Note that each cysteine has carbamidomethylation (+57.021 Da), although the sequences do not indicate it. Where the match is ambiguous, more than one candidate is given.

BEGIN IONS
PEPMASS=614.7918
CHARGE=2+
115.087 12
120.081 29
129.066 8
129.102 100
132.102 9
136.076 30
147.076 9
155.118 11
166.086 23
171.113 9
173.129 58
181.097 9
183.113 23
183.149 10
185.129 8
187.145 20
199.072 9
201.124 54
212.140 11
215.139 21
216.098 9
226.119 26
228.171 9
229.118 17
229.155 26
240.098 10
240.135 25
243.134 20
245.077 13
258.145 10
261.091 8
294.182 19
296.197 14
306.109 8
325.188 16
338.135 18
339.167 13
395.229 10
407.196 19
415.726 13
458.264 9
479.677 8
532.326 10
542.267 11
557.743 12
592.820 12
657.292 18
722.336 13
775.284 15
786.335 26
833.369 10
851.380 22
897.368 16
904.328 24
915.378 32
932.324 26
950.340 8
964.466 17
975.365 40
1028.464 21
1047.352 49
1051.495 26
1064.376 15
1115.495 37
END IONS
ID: ISLEEDM(+15.99)TKF (confidence 0.99)
Formula: C53H85N11O20S; Precursor error: -0.2 ppm; Matched intensity: 38%; Bond coverage: 9 of 9; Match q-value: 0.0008; Taxon: Caenorhabditis elegans; Precursor neutral mass: 1227.569 Da; Order not fixed by the main ion series: none
Explained peaks: 166.086 -> y1; 294.182 -> y2; 395.229 -> y3; 542.267 -> y4; 657.292 -> y5; 786.335 -> y6; 915.378 -> y7; 1028.464 -> y8; 1115.495 -> y9; 201.124 -> b2; 722.336 -> y6-CH4SO; 851.380 -> y7-CH4SO; 897.368 -> y7-H2O; 964.466 -> y8-CH4SO; 1051.495 -> y9-CH4SO; 183.113 -> b2-H2O; 296.197 -> b3-H2O; 173.129 -> a2; 120.081 -> immonium F

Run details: The sample was sourced from Caenorhabditis elegans. The sample: strain: syp-4::ha(ie29); gfp::cosa-1(meIs8); genotype: HA-tagged SYP-4, GFP-tagged COSA-1; material: meiotic nuclei from germline; time: young adult (48 hours after L1); medium: peptone-enriched nematode growth medium with E. coli OP50; treatment: bait: anti-HA antibody (SYP-4::HA); extract: anti-HA immunoprecipitation, in-gel digestion. Proteins were subjected to digestion with chymotrypsin.